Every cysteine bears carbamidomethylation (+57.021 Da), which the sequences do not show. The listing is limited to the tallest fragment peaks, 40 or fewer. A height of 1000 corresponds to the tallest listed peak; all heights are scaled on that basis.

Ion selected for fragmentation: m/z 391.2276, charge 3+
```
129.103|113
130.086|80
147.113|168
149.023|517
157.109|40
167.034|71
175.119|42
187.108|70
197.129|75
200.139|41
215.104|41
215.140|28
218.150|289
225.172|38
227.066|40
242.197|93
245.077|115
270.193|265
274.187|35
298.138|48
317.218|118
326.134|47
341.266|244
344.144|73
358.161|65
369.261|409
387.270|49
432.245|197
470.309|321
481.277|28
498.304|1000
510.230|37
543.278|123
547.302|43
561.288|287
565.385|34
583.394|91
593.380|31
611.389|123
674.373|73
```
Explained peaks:
| m/z | ion |
|---|---|
| 147.11 | y1 |
| 218.15 | y2 |
| 317.22 | y3 |
| 432.25 | y4 |
| 561.29 | y5 |
| 674.37 | y6 |
| 270.19 | b2 |
| 369.26 | b3 |
| 498.30 | b4 |
| 611.39 | b5 |
| 129.10 | y1-H2O |
| 130.09 | y1-NH3 |
| 200.14 | y2-H2O |
| 543.28 | y5-H2O |
| 481.28 | b4-NH3 |
| 593.38 | b5-H2O |
| 242.20 | a2 |
| 341.27 | a3 |
| 470.31 | a4 |
| 583.39 | a5 |
| 187.11 | DV-CO internal |
| 215.10 | DV internal |
| 227.07 | ED-H2O internal |
| 245.08 | ED internal |
| 326.13 | EDV-H2O internal |
| 344.14 | EDV internal |
| 358.16 | LED internal |
Top candidate: RLVELEDVAK [0.50]; RLVEIEDVAK [0.50]

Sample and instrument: The study covers Spodoptera frugiperda and Trichoplusia ni. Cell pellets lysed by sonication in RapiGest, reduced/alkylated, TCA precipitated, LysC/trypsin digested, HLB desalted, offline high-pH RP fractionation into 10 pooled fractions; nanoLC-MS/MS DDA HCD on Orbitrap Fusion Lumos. Sample details: strain: High Five; material: cells; extract: tryptic peptides, high pH reversed-phase prefractionated; method: MaxQuant Andromeda peak list, HCD FTMS. Protein digestion was performed with trypsin. Where isotope peaks gave a fragment's charge, it was converted to its singly charged m/z.